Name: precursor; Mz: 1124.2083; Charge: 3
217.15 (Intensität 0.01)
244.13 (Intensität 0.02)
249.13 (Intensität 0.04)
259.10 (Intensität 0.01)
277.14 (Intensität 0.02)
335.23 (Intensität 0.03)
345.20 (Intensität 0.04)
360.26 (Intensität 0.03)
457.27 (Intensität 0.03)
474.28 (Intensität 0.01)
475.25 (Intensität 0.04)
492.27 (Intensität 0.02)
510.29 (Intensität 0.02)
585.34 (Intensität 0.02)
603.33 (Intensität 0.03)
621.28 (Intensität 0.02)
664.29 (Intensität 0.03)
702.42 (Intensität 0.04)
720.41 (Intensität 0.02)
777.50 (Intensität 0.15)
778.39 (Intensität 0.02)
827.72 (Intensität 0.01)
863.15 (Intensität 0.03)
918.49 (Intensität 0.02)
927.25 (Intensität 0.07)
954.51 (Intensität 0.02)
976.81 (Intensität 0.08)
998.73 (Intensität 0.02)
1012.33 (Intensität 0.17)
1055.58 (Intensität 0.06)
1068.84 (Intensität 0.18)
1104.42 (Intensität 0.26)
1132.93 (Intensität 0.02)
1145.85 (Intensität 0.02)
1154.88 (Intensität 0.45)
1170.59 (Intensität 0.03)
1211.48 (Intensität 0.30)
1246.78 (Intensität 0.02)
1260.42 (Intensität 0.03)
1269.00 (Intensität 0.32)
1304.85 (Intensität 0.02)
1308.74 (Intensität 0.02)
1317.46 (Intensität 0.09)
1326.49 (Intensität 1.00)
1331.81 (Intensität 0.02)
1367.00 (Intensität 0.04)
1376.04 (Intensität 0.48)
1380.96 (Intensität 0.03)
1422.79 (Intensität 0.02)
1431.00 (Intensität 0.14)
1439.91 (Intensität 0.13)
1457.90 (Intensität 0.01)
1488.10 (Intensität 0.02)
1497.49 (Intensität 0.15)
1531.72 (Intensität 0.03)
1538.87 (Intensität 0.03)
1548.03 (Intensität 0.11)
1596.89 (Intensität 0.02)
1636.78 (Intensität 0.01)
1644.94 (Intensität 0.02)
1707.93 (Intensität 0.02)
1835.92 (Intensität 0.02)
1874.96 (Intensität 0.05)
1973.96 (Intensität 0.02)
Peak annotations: {"335.23": "y2 +C(cam)R", "664.29": "y5 +TVE", "777.50": "y6 +L", "1055.58": "y8 +YD", "1170.59": "y9 +D", "863.15": "y14++", "927.25": "y15++ +Q", "976.81": "y16++ +V", "1012.33": "y17++ +A", "1068.84": "y18++ +L", "1104.42": "y19++ +A", "1154.88": "y20++ +T", "1211.48": "y21++ +L", "1269.00": "y22++ +D", "1376.04": "y24++ +VD", "1439.91": "y25++ +Q", "1497.49": "y26++ +D", "1548.03": "y27++ +T", "621.28": "b5", "720.41": "b6 +V", "1145.85": "y20-H2O++", "1317.46": "y23-H2O++", "1367.00": "y24-H2O++", "1431.00": "y25-H2O++", "1538.87": "y27-H2O++", "360.26": "b3-H2O", "475.25": "b4-H2O", "603.33": "b5-H2O", "702.42": "b6-H2O", "1331.81": "b12-NH3", "249.13": "a2", "1326.49": "y23++ or y10", "778.39": "y6 iso1"}
Proposed peptide: EFTDQVDDLTALAVQAVVERDYDLTVEC(cam)R (prob. 0.99)
Mods: carbamidomethylation on C28 | Bonds covered: 19 of 28 | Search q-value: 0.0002 | Measured neutral mass: 3369.603 Da | Residues whose order the peaks leave open: E1-F2, A16-R20, Y22-D23, T25-E27, C28-R29

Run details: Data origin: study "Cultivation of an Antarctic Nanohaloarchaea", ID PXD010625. Experimental condition: run type: fraction series; organism: Candidatus Nanohaloarchaeum antarcticus with Halorubrum lacusprofundi (enrichment co-culture); material: cells (whole cell protein extract); extract: SDS-PAGE gel slice, in-gel trypsin digest; fraction: gel slice below 52 kDa. The digestion used trypsin. Measurements were performed with Orbitrap Fusion Lumos as the instrument. Fragment tolerance: 0.5 m/z.